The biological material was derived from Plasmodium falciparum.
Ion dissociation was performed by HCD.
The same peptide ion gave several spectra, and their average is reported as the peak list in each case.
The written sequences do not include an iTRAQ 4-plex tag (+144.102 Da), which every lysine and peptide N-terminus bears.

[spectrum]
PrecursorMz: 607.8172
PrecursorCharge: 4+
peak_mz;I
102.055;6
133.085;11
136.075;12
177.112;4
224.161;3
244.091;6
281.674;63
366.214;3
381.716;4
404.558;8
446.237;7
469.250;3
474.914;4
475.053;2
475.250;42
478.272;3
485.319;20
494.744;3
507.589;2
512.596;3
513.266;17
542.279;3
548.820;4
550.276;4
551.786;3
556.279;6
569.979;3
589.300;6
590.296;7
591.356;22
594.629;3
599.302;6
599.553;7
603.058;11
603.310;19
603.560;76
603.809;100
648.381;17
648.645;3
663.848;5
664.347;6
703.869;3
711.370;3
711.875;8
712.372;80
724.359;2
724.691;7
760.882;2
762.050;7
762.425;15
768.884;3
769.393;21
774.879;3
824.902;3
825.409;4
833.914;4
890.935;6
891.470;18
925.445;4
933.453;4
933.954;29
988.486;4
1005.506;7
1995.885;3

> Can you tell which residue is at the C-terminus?
Lysine, symbol K.

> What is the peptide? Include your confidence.
LNLYNENPDDFKDDRK 99%

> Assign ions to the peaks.
y2++ +RK 224.161, y3++ +D 281.674, y6++ +FKD 548.820, y6+++ 366.214, y7+++ +D 404.558, y8++ +D 663.848, y9++ +P 712.372, y9+++ 475.250, y10++ +N 769.393, y10+++ 513.266, y11++ +E 833.914, y11+++ 556.279, y12++ +N 890.935, y13+++ +Y 648.645, y15+++ +NL 724.359, b3 +LNL 485.319, b4 +Y 648.381, b5 +N 762.425, b6 +E 891.470, b7 +N 1005.506, b13++ 933.954, y10-NH3++ 760.882, y11-H2O++ 824.902, y11-NH3++ 825.409, b7-NH3 988.486, b13-NH3++ 925.445, prec-H2O++++ 603.310, prec-NH3++++ 603.560, internal-NE 244.091, Imm-E 102.055, Imm-Y 136.075, prec-NH3++++ M+1 603.809, y8++ M+1 664.347

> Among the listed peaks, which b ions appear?
b3, b4, b5, b6, b7 and b13.

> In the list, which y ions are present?
y2, y3, y6, y7, y8, y9, y10, y11, y12, y13 and y15.

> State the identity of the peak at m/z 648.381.
The ion b4 gives the peak at m/z 648.381; it corresponds to the first 4 residues (LNLY), charge 1+.